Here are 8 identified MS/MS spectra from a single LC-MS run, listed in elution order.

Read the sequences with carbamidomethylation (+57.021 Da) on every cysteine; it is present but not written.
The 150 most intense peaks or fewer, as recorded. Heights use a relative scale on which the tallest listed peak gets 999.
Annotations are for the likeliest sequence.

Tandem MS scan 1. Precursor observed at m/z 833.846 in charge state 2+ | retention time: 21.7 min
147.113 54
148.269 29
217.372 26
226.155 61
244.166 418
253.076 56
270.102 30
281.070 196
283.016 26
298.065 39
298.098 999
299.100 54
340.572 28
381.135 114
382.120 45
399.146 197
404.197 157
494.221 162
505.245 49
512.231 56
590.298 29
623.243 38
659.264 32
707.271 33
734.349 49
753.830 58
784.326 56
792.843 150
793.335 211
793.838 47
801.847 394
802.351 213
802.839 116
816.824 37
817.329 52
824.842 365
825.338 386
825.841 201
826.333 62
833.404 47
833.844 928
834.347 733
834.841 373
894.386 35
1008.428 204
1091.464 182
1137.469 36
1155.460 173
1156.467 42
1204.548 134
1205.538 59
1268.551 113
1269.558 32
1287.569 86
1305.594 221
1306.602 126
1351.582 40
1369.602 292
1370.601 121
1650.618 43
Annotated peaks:
147.113  y1 +K
244.166  y2 +P
404.197  y3 +C
505.245  y4 +T
734.349  y6 +TQ
894.386  y7 +C
1008.428  y8 +N
1155.460  y9 +M[Oxidation]
1268.551  y10 +I
1369.602  y11 +T
753.830  y12++ +H
298.098  b2 +CH
399.146  b3 +T
512.231  b4 +I
659.264  b5 +M[Oxidation]
226.155  y2-H2O
1091.464  y9-CH4SO
1204.548  y10-CH4SO
1305.594  y11-CH4SO
1351.582  y11-H2O
381.135  b3-H2O
494.221  b4-H2O
623.243  b10-H2O++
270.102  a2
801.847  precursor-CH4SO++
824.842  precursor-H2O++
833.844  precursor++
299.100  b2 13C
802.351  precursor-CH4SO++ 13C
825.338  precursor-H2O++ 13C
825.841  precursor-H2O++ 13C2
834.347  precursor++ 13C
834.841  precursor++ 13C2
1156.467  y9 13C
1269.558  y10 13C
1306.602  y11-CH4SO 13C
1370.601  y11 13C
Putative peptide: CHTIM[Oxidation]NCTQTCPK
Certainty: 99%
Elemental formula: C64H107N21O23S4
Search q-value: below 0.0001
Measured neutral mass: 1665.677 Da

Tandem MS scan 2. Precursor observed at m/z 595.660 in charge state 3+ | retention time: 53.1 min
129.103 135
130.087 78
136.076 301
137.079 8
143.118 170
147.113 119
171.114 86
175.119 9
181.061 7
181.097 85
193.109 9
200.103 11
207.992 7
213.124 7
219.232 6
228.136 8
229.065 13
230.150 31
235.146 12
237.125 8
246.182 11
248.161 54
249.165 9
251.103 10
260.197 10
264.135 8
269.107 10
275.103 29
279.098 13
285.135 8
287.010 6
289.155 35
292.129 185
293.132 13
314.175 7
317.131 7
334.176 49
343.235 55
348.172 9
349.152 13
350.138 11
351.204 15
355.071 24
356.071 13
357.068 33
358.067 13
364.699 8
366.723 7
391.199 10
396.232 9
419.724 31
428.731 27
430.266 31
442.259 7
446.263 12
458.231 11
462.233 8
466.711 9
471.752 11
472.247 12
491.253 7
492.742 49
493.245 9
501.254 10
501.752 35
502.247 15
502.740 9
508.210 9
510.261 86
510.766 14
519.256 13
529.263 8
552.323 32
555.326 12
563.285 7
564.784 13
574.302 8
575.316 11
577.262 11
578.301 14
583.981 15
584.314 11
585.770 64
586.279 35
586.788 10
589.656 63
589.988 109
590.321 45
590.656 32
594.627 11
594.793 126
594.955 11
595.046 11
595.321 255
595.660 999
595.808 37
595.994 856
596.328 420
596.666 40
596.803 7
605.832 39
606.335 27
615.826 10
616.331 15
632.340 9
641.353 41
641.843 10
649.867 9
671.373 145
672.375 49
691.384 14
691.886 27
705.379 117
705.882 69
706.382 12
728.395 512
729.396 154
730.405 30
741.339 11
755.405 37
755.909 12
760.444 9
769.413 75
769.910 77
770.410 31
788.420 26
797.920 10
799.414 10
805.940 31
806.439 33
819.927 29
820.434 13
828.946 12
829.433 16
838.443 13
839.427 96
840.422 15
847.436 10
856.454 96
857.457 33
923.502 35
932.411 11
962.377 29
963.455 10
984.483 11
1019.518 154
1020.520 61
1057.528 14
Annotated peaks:
147.113  y1 +K
248.161  y2 +T
575.316  y5 +AQQ
615.826  y11++
171.114  b2 +GL
555.326  b5 +VRE
605.832  b11++
641.353  b12++ +A
705.379  b13++ +Q
769.413  b14++ +Q
819.927  b15++ +T
129.103  y1-H2O
130.087  y1-NH3
230.150  y2-H2O
856.454  y8-H2O
428.731  y8-H2O++
799.414  y14-NH3++
632.340  b12-H2O++
143.118  a2
589.656  precursor-H2O+++
589.988  precursor-NH3+++
595.660  precursor+++
249.165  y2 13C
590.321  precursor-NH3+++ 13C
590.656  precursor-NH3+++ 13C2
595.994  precursor+++ 13C
596.328  precursor+++ 13C2
596.666  precursor+++ 13C3
606.335  b11++ 13C
705.882  b13++ 13C
706.382  b13++ 13C2
769.910  b14++ 13C
770.410  b14++ 13C2
820.434  b15++ 13C
857.457  y8-H2O 13C
Putative peptide: GLVREAREGLEAQQTK
Certainty: 98%
Elemental formula: C74H129N25O26
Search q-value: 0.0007
Measured neutral mass: 1783.958 Da
Likely co-fragmented peptide: AVYQGPGSSPVK (2+, m/z 595.31): y2 246.182, b3 334.176, y3 343.235, y4 430.266, b4 462.233, b5 519.256, y7 671.373, y8 728.395, y10 1019.518

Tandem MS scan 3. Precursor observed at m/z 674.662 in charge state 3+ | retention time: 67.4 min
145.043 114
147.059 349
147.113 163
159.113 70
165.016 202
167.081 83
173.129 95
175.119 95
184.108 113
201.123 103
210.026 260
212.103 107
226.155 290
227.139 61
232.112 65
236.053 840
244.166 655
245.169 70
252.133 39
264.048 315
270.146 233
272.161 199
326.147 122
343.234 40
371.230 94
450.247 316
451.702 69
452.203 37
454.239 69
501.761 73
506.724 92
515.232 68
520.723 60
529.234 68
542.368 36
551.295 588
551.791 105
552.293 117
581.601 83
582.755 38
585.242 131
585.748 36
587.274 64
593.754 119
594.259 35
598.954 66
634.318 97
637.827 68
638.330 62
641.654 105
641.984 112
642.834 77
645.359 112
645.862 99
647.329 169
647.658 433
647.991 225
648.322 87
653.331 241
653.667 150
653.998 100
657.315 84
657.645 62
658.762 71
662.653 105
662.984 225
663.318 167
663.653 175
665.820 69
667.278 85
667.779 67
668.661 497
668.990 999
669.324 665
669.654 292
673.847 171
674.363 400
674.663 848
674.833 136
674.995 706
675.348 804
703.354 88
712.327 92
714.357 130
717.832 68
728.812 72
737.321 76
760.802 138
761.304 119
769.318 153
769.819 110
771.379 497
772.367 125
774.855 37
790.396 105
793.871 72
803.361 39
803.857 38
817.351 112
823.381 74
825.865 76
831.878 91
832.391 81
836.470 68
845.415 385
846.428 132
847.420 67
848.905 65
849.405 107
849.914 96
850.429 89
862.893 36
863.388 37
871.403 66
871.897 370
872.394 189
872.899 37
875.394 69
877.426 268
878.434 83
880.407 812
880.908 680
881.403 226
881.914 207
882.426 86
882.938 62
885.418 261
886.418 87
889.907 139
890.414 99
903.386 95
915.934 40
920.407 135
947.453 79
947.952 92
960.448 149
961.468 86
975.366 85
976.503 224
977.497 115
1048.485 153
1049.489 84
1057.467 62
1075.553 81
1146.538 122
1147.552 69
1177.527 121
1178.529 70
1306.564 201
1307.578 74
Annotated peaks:
147.113  y1 +K
244.166  y2 +P
542.368  y5 +GLK
836.470  y7 +M[Oxidation]F
947.453  y15++
920.407  b7
1057.467  b8 +H
529.234  b8++
593.754  b9++ +E
667.278  b10++ +M[Oxidation]
769.318  b12++ +FG
825.865  b13++ +L
889.907  b14++ +K
226.155  y2-H2O
227.139  y2-NH3
903.386  b7-NH3
451.702  b7-H2O++
520.723  b8-NH3++
585.242  b9-NH3++
658.762  b10-NH3++
760.802  b12-NH3++
817.351  b13-NH3++
232.112  a2
653.331  precursor-CH4SO+++
668.661  precursor-H2O+++
668.990  precursor-NH3+++
674.663  precursor+++
245.169  y2 13C
452.203  b7-H2O++ 13C
585.748  b9-NH3++ 13C
594.259  b9++ 13C
653.667  precursor-CH4SO+++ 13C
653.998  precursor-CH4SO+++ 13C2
667.779  b10++ 13C
669.324  precursor-NH3+++ 13C
669.654  precursor-NH3+++ 13C2
674.995  precursor+++ 13C
761.304  b12-NH3++ 13C
769.819  b12++ 13C
890.414  b14++ 13C
947.952  y15++ 13C
Putative peptide: QMNQRFDHEM[Oxidation]FGLKPK
Certainty: 99%
Elemental formula: C88H136N26O25S2
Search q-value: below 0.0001
Measured neutral mass: 2020.964 Da

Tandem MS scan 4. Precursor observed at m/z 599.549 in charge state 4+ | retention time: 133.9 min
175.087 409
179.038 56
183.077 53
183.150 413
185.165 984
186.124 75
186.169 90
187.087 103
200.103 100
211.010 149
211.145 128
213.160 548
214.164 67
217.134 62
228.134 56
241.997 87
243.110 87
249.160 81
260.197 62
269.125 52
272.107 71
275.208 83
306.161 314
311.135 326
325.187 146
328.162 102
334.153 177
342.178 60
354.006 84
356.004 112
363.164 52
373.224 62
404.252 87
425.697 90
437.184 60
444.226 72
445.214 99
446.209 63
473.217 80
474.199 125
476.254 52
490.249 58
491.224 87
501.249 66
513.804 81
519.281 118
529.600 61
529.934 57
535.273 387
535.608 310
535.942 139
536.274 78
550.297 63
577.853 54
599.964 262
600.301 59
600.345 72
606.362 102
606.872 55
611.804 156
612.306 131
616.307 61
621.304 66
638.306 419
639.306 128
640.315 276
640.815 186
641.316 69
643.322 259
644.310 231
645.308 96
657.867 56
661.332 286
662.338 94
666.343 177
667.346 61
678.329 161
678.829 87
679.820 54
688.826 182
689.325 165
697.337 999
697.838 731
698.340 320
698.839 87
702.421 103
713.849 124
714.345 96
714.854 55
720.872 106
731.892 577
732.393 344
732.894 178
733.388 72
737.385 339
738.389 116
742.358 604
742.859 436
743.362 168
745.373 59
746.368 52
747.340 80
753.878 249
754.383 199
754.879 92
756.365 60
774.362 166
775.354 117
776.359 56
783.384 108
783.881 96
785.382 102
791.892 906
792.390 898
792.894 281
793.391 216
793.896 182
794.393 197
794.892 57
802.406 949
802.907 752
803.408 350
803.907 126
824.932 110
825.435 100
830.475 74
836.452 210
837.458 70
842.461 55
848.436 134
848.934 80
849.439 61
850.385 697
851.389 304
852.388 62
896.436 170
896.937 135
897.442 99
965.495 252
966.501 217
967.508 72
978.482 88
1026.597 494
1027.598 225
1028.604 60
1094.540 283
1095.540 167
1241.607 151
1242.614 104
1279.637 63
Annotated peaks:
501.249  y3 +YRY
638.306  y4 +H
850.385  y6 +PD
425.697  y6++
978.482  y7 +K
611.804  y9++ +PF
640.315  y10++ +G
697.337  y11++ +N
753.878  y12++ +I
802.406  y13++ +P
535.273  y13+++
896.436  y15++ +GM
200.103  b2 +QA
328.162  b3 +Q
491.224  b4 +Y
661.332  b6 +LG
688.826  y11-NH3++
745.373  y12-NH3++
183.077  b2-NH3
311.135  b3-NH3
473.217  b4-H2O
474.199  b4-NH3
643.322  b6-H2O
644.310  b6-NH3
774.362  b7-H2O
269.125  internal NGP
325.187  internal PIN
363.164  internal AQY
373.224  internal PFK
476.254  internal AQYL
535.608  y13+++ 13C
535.942  y13+++ 13C2
536.274  y13+++ 13C3
612.306  y9++ 13C
639.306  y4 13C
640.815  y10++ 13C
641.316  y10++ 13C2
645.308  b6-NH3 13C
662.338  b6 13C
689.325  y11-NH3++ 13C
697.838  y11++ 13C
698.340  y11++ 13C2
698.839  y11++ 13C3
754.383  y12++ 13C
754.879  y12++ 13C2
802.907  y13++ 13C
803.408  y13++ 13C2
803.907  y13++ 13C3
851.389  y6 13C
852.388  y6 13C2
896.937  y15++ 13C
897.442  y15++ 13C2
Putative peptide: QAQYLGMPINGPFKPDHYRY
Certainty: 99%
Elemental formula: C111H159N29O29S
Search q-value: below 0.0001
Measured neutral mass: 2394.167 Da
Likely co-fragmented peptide: VLVGANFEEVAFDEKK (3+, m/z 598.98): b2 213.160, y2 275.208, y3 404.252, y4 519.281, y5 666.343, y6 737.385, y7 836.452, y8 965.495, y9 1094.540, y10 1241.607

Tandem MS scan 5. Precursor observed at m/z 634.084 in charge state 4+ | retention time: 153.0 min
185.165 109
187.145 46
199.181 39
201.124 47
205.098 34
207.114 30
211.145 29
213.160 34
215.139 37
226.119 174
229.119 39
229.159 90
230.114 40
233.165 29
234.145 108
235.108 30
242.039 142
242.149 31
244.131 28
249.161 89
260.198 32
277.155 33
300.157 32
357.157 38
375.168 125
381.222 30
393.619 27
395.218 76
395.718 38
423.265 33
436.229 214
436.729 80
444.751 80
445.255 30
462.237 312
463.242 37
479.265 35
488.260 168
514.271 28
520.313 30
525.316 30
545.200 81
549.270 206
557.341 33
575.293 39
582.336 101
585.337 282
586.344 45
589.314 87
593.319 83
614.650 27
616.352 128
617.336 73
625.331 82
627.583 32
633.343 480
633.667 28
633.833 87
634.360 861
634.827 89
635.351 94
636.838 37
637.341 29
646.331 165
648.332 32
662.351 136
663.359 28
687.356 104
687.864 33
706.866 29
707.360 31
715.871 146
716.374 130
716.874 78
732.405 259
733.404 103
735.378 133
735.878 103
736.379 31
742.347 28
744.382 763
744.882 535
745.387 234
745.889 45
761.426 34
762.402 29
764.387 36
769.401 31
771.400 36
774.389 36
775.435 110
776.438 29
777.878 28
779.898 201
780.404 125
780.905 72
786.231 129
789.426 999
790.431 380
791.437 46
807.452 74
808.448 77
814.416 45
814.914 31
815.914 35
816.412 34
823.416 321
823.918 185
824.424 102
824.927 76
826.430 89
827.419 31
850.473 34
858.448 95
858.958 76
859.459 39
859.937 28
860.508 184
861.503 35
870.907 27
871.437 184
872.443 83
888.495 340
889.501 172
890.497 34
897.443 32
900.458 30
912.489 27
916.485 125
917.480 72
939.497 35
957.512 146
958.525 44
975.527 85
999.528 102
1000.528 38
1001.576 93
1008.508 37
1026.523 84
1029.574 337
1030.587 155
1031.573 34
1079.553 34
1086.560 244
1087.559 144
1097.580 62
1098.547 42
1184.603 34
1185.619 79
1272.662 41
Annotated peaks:
234.145  y2 +SK
462.237  y4 +PM
549.270  y5 +S
662.351  y6 +L
775.435  y7 +I
912.489  y8 +H
999.528  y9 +S
1086.560  y10 +S
1185.619  y11 +V
593.319  y11++
1272.662  y12 +S
636.838  y12++
687.356  y13++ +T
715.871  y14++ +G
744.382  y15++ +G
779.898  y16++ +A
823.416  y17++ +S
585.337  b5
732.405  b6 +F
789.426  b7 +G
395.218  b7++
888.495  b8 +V
444.751  b8++
975.527  b9 +S
488.260  b9++
706.866  y14-H2O++
707.360  y14-NH3++
735.378  y15-H2O++
814.416  y17-H2O++
957.512  b9-H2O
479.265  b9-H2O++
871.437  b18-NH3++
557.341  a5
761.426  a7
187.145  internal TI-CO
201.124  internal VT
205.098  internal FG
215.139  internal TI
226.119  internal GVS-H2O
244.131  internal GVS
395.718  b7++ 13C
445.255  b8++ 13C
463.242  y4 13C
586.344  b5 13C
637.341  y12++ 13C
663.359  y6 13C
687.864  y13++ 13C
716.374  y14++ 13C
716.874  y14++ 13C2
733.404  b6 13C
735.878  y15-H2O++ 13C
736.379  y15-H2O++ 13C2
744.882  y15++ 13C
745.387  y15++ 13C2
745.889  y15++ 13C3
776.438  y7 13C
780.404  y16++ 13C
780.905  y16++ 13C2
790.431  b7 13C
791.437  b7 13C2
814.914  y17-H2O++ 13C
823.918  y17++ 13C
824.424  y17++ 13C2
824.927  y17++ 13C3
889.501  b8 13C
890.497  b8 13C2
1000.528  y9 13C
1087.559  y10 13C
Putative peptide: DRVTIFGVSAGGTSVSSHILSPMSK
Certainty: 99%
Elemental formula: C109H181N31O36S
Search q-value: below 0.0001
Measured neutral mass: 2532.307 Da

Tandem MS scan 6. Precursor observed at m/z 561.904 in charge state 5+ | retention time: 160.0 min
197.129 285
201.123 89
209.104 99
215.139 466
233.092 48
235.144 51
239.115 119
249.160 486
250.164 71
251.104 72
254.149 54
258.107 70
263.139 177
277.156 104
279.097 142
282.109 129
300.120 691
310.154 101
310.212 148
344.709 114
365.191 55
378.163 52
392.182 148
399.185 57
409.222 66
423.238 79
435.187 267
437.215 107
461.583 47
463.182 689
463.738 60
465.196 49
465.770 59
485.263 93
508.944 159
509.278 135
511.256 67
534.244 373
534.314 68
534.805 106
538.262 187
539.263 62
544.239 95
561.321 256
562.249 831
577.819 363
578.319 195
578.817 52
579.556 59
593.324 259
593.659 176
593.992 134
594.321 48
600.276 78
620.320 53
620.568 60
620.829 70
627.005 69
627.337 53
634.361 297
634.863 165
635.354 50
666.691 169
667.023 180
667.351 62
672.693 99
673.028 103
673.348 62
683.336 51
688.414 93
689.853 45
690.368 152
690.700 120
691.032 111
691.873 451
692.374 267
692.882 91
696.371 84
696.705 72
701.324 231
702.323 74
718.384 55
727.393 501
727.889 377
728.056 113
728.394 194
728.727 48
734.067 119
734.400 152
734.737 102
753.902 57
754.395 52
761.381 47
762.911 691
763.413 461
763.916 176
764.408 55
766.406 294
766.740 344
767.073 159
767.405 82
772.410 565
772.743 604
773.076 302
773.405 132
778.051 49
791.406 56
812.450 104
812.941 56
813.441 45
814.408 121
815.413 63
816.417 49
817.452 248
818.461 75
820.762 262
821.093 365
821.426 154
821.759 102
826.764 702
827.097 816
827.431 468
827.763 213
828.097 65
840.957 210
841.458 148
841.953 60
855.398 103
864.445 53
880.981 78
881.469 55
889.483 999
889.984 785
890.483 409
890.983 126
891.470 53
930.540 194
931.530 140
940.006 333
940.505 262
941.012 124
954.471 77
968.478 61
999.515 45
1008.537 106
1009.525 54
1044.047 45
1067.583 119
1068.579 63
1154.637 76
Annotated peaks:
688.414  y6
344.709  y6++
817.452  y7 +E
930.540  y8 +I
465.770  y8++
1154.637  y10 +SH
577.819  y10++
634.361  y11++ +L
423.238  y11+++
691.873  y12++ +D
461.583  y12+++
727.393  y13++ +A
485.263  y13+++
762.911  y14++ +A
508.944  y14+++
812.450  y15++ +V
840.957  y16++ +G
889.483  y17++ +P
593.324  y17+++
940.006  y18++ +T
627.005  y18+++
1008.537  y19++ +H
672.693  y19+++
1044.047  y20++ +A
696.371  y20+++
734.067  y21+++ +I
772.410  y22+++ +D
826.764  y23+++ +Y
215.139  b2 +LT
718.384  y13-H2O++
753.902  y14-H2O++
197.129  b2-H2O
310.212  b3-H2O
201.123  internal LS
209.104  internal AH
239.115  internal HT
249.160  internal LY-CO
251.104  internal YD-CO
254.149  internal PGV
258.107  internal AAD
277.156  internal LY
279.097  internal YD
310.154  internal AHT
392.182  internal LYD
437.215  internal DIAH
250.164  internal LY-CO 13C
509.278  y14+++ 13C
578.319  y10++ 13C
578.817  y10++ 13C2
593.659  y17+++ 13C
593.992  y17+++ 13C2
594.321  y17+++ 13C3
627.337  y18+++ 13C
634.863  y11++ 13C
673.028  y19+++ 13C
692.374  y12++ 13C
692.882  y12++ 13C2
696.705  y20+++ 13C
727.889  y13++ 13C
728.394  y13++ 13C2
734.400  y21+++ 13C
734.737  y21+++ 13C2
763.413  y14++ 13C
763.916  y14++ 13C2
772.743  y22+++ 13C
773.076  y22+++ 13C2
773.405  y22+++ 13C3
818.461  y7 13C
827.097  y23+++ 13C
827.431  y23+++ 13C2
827.763  y23+++ 13C3
841.458  y16++ 13C
841.953  y16++ 13C2
889.984  y17++ 13C
890.483  y17++ 13C2
890.983  y17++ 13C3
940.505  y18++ 13C
941.012  y18++ 13C2
Putative peptide: LTLYDIAHTPGVAADLSHIETRANVK
Certainty: 99%
Elemental formula: C124H201N35O39
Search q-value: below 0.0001
Measured neutral mass: 2804.484 Da

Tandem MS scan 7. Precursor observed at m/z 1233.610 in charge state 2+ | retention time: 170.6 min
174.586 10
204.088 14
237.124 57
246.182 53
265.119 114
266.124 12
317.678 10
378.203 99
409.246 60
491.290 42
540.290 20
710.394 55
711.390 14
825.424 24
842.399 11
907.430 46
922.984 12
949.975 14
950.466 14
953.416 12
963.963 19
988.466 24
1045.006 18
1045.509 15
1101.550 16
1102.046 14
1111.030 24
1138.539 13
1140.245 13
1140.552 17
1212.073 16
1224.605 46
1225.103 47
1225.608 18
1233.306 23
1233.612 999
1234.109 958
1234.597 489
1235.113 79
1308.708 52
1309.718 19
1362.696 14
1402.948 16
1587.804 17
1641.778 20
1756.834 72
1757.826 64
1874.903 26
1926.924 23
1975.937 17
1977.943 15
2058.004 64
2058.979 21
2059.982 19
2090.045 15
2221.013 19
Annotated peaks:
246.182  y2 +VK
409.246  y3 +Y
540.290  y4 +M
710.394  y6 +GL
825.424  y7 +D
1308.708  y11
1874.903  y15
1975.937  y16 +T
988.466  y16++
1045.006  y17++ +I
1101.550  y18++ +I
265.119  b2 +TY
378.203  b3 +I
491.290  b4 +I
1641.778  b13
1756.834  b14 +D
907.430  b15++ +G
1926.924  b16 +L
963.963  b16++
2058.004  b17 +M
2221.013  b18 +Y
1111.030  b18++
237.124  a2
1224.605  precursor-H2O++
1233.612  precursor++
266.124  b2 13C
1045.509  y17++ 13C
1102.046  y18++ 13C
1225.103  precursor-H2O++ 13C
1225.608  precursor-H2O++ 13C2
1234.109  precursor++ 13C
1309.718  y11 13C
1757.826  b14 13C
Putative peptide: TYIITCQYDVLRDDGLMYVK
Certainty: 99%
Elemental formula: C110H172N26O34S2
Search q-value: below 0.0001
Measured neutral mass: 2465.205 Da

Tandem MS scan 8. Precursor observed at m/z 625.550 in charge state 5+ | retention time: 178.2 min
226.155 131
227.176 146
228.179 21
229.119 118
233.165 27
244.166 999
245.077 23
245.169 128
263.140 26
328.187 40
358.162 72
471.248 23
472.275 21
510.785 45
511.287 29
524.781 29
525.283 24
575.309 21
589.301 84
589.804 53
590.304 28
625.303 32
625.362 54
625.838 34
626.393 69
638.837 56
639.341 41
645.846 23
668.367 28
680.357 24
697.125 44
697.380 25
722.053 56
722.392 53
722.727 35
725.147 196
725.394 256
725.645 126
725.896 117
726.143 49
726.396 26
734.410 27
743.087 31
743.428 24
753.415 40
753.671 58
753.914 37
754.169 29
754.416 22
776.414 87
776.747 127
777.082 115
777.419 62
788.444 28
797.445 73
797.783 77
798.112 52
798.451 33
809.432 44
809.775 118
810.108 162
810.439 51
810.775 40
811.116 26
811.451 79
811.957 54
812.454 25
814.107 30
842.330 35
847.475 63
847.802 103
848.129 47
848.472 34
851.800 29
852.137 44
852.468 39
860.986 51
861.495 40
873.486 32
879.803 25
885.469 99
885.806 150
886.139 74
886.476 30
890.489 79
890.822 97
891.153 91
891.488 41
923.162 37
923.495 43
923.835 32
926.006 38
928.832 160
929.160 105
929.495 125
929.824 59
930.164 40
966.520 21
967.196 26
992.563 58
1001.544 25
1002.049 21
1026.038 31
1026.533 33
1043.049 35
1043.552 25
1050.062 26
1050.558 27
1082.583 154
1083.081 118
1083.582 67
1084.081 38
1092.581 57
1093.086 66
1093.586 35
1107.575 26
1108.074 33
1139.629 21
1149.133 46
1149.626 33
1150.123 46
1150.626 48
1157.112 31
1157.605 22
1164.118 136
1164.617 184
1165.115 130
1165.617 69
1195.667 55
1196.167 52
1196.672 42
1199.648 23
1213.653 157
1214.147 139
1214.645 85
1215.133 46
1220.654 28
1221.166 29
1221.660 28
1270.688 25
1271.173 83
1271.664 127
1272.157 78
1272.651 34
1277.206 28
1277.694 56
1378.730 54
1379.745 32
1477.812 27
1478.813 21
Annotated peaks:
244.166  y2 +PK
472.275  y4 +LD
734.410  y6 +YV
811.451  y14++
860.986  y15++ +V
809.775  y21+++
1270.688  y22++ +L
847.475  y22+++
890.489  y23+++ +E
928.832  y24+++ +D
966.520  y25+++ +L
227.176  b2 +II
743.087  b20+++
1195.667  b21++ +Y
797.445  b21+++
1277.206  b22++ +Y
851.800  b22+++
226.155  y2-H2O
645.846  y11-H2O++
328.187  internal VLD
358.162  internal LDE
471.248  internal ILDE
228.179  b2 13C
245.169  y2 13C
743.428  b20+++ 13C
797.783  b21+++ 13C
798.112  b21+++ 13C2
798.451  b21+++ 13C3
810.108  y21+++ 13C
810.439  y21+++ 13C2
810.775  y21+++ 13C3
811.957  y14++ 13C
812.454  y14++ 13C2
847.802  y22+++ 13C
848.129  y22+++ 13C2
852.137  b22+++ 13C
852.468  b22+++ 13C2
861.495  y15++ 13C
890.822  y23+++ 13C
891.153  y23+++ 13C2
891.488  y23+++ 13C3
929.160  y24+++ 13C
929.495  y24+++ 13C2
929.824  y24+++ 13C3
1196.167  b21++ 13C
1196.672  b21++ 13C2
Putative peptide: IILDELVQRGHEVTVLRPSAYYVLDPK
Certainty: 99%
Elemental formula: C143H231N37O41
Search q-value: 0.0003
Measured neutral mass: 3122.714 Da

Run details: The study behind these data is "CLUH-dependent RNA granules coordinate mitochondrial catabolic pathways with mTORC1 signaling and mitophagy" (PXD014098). This one is from Mus musculus. Recorded for this sample: material: primary hepatocytes; genotype: liver-specific Cluh knockout. Enzyme: trypsin. MS/MS on Q Exactive, fragmentation by HCD.